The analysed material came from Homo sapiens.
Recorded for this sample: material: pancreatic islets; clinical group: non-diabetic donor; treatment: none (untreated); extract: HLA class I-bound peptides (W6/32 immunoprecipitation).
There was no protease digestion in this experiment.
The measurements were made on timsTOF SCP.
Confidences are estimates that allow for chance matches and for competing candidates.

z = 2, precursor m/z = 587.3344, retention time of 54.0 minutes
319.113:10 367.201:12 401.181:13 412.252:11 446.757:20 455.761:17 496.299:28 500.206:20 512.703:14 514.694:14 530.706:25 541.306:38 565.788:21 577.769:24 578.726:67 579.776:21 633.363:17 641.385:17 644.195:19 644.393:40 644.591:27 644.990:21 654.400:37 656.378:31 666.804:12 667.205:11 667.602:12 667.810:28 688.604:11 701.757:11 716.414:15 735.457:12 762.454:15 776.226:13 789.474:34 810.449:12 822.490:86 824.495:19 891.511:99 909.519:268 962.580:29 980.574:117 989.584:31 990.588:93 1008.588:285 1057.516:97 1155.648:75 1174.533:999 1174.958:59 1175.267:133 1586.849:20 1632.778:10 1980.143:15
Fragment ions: 633.363: y6; 789.474: y7; 989.584: y9; 541.306: b5; 654.400: b6; 822.490: b8; 909.519: b9; 1008.588: b10; 367.201: b4-H2O; 891.511: b9-H2O; 446.757: b9-NH3++; 990.588: b10-H2O
Interpretation: SPSIRLPASVF, probability 99%
PTMs: none
Theoretical neutral mass: 1172.6554 Da
Explained intensity: 32%
Bonds covered: 7 of 10
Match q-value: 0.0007